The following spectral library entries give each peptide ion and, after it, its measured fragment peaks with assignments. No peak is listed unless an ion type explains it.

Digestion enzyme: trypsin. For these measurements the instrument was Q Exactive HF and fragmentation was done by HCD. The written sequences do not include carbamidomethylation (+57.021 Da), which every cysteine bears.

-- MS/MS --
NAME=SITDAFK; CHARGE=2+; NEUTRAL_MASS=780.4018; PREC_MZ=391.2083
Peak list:
120.081: 0.14 [immonium F]
129.102: 0.09 [y1-H2O]
130.086: 0.06 [y1-NH3]
147.113: 0.13 [y1]
173.129: 1.00 [a2]
189.087: 0.01 [TD-CO internal]
201.123: 0.08 [b2]
217.082: 0.12 [TD internal]
270.110: 0.01 [TDA-H2O internal]
276.171: 0.02 [y2-H2O]
288.119: 0.19 [TDA internal]
294.181: 0.11 [y2]
365.218: 0.09 [y3]
382.201: 0.01 [prec-H2O 2+]
435.187: 0.01 [TDAF internal]
480.244: 0.04 [y4]
581.293: 0.29 [y5]
Chance of being right: 99%

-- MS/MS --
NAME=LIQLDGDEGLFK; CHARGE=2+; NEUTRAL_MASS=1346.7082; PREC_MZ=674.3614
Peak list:
101.071: 0.48 [immonium Q]
102.055: 0.05 [immonium E]
120.081: 0.17 [immonium F]
129.102: 0.13 [y1-H2O]
130.087: 0.07 [y1-NH3]
147.113: 0.14 [y1]
199.180: 1.00 [a2]
214.155: 0.12 [IQ-CO internal]
227.175: 0.21 [b2]
242.150: 0.16 [IQ internal]
288.083: 0.08 [DGD internal]
294.181: 0.25 [y2]
355.232: 0.27 [b3]
464.285: 0.07 [y4]
552.270: 0.36 [y10-H2O 2+]
593.329: 0.16 [y5]
765.371: 0.31 [y7]
880.404: 0.43 [y8]
993.479: 0.42 [y9]
1104.516: 0.20 [y10-NH3]
1121.546: 0.22 [y10]
Chance of being right: 99%

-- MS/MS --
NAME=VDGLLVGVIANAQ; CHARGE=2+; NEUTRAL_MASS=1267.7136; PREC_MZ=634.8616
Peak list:
130.050: 0.51 [y1-NH3]
147.076: 1.00 [y1]
201.087: 0.07 [y2-NH3]
215.103: 0.14 [b2]
218.113: 0.52 [y2]
257.124: 0.12 [ANA internal]
270.180: 0.16 [LVG internal]
272.123: 0.38 [b3]
284.197: 0.15 [GLL internal]
286.138: 0.38 [DGL internal]
299.171: 0.16 [IAN internal]
332.155: 0.09 [y3]
357.213: 0.16 [a4]
369.248: 0.08 [LVGV internal]
370.208: 0.10 [IANA internal]
385.208: 0.15 [b4]
386.166: 0.08 [y4-NH3]
399.223: 0.25 [DGLL internal]
403.194: 0.07 [y4]
470.296: 0.11 [a5]
498.291: 0.23 [b5]
516.279: 0.11 [y5]
625.866: 0.09 [prec-H2O 2+]
626.382: 0.08 [a7]
654.375: 0.18 [b7]
753.447: 0.07 [b8]
Chance of being right: 99%